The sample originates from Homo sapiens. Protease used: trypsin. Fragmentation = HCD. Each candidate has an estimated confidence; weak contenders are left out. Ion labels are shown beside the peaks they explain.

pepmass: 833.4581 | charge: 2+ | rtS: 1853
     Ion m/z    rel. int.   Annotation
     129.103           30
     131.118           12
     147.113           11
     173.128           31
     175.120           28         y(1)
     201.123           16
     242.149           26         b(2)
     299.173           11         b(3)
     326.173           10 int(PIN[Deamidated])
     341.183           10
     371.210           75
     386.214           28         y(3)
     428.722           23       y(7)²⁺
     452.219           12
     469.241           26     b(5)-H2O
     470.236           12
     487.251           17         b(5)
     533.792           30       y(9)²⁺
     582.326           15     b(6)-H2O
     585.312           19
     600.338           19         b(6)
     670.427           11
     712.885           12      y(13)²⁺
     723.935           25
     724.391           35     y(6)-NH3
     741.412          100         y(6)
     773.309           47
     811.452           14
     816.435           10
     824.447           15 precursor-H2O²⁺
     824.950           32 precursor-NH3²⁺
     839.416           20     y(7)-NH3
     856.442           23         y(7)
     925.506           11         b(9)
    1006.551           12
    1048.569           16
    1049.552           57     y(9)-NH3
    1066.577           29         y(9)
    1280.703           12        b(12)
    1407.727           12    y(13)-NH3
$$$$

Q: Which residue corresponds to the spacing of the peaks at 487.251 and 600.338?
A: Measured gap 113.087 versus residue mass 113.084: a match to leucine or isoleucine (L/I).

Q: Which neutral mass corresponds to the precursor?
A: The neutral mass is 1664.902 Da, from (m/z − 1.00728) × 2.

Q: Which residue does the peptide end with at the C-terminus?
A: Arginine, i.e. R.

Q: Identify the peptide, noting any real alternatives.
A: IQGSTIPIN[Deamidated]QARPNR [high]

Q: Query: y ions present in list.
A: y1, y3, y6, y7, y9 and y13.

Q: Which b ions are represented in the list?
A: b2, b3, b5, b6, b9 and b12.

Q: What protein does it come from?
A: Cytosolic 10-formyltetrahydrofolate dehydrogenase (ALDH1L1, O75891), residues 540 to 554 (not unique: other genes encoding it, 1).